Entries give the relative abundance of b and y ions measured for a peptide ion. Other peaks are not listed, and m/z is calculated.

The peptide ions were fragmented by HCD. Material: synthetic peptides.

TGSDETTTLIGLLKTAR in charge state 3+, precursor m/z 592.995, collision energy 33
159.076 39 b2
175.119 7 y1
246.108 11 b3
246.156 3 y2
294.695 3 y5 2+
347.204 13 y3
351.237 2 y6 2+
361.135 9 b4
379.748 15 y7 2+
436.290 15 y8 2+
475.299 19 y4
490.178 4 b5
492.832 11 y9 2+
543.356 17 y10 2+
588.383 24 y5
593.880 30 y11 2+
644.403 38 y12 2+
701.467 11 y6
708.925 19 y13 2+
758.488 100 y7
766.438 16 y14 2+
809.954 17 y15 2+
838.465 12 y16 2+
871.572 55 y8
984.656 20 y9
1085.704 16 y10
1186.752 12 y11
1287.799 4 y12

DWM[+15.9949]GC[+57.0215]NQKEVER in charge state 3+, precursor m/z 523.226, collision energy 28
175.119 3 y1
302.114 14 b2
304.162 2 y2
330.687 1 y5 2+
403.230 3 y3
449.149 4 b3
451.738 3 y7 2+
531.753 5 y8 2+
532.273 7 y4
560.264 76 y9 2+
633.782 100 y10 2+
660.367 3 y5
902.469 2 y7

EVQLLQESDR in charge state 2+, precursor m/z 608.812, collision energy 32
175.119 25 y1
229.118 12 b2
290.146 5 y2
317.643 2 y5 2+
357.177 38 b3
374.185 4 y6 2+
377.178 24 y3
470.261 12 b4
494.757 4 y8 2+
506.221 41 y4
544.291 3 y9 2+
583.345 3 b5
634.279 92 y5
747.363 100 y6
860.447 65 y7
988.506 41 y8

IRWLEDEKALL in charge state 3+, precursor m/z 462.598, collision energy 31
132.102 66 y1
228.640 10 b3 2+
245.186 9 y2
270.192 49 b2
444.318 21 y4
456.272 61 b3
535.785 6 b8 2+
569.356 100 b4
571.304 59 b9 2+
573.361 13 y5
627.846 16 b10 2+
636.851 4 y10 2+
688.388 24 y6
698.398 24 b5
813.425 38 b6
817.430 13 y7
942.468 31 b7
1070.563 9 b8

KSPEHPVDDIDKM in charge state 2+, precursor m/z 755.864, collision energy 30
150.058 7 y1
216.134 23 b2
278.153 75 y2
393.180 39 y3
442.230 20 b4
503.235 14 b9 2+
506.264 18 y4
535.253 20 y9 2+
559.777 7 b10 2+
579.289 100 b5
599.774 5 y10 2+
617.291 20 b11 2+
621.291 20 y5
648.300 91 y11 2+
676.341 2 b6
681.338 39 b12 2+
691.816 48 y12 2+
736.318 11 y6
775.410 11 b7
835.387 5 y7
890.437 18 b8
932.439 95 y8
1005.464 34 b9
1069.498 32 y9
1118.548 34 b10
1198.541 11 y10
1233.575 52 b11
1295.594 23 y11
1382.626 7 y12

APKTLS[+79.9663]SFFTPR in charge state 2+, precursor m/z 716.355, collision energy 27
169.097 4 b2
175.119 2 y1
272.172 5 y2
297.192 5 b3
373.219 5 y3
398.240 3 b4
511.324 2 b5
520.288 3 y4
632.310 16 y10 2+
667.356 100 y5
680.837 9 y11 2+
754.388 3 y6
912.423 1 b8
921.387 3 y7
1034.471 2 y8
1059.491 1 b9
1135.518 5 y9
1160.539 1 b10
1263.613 2 y10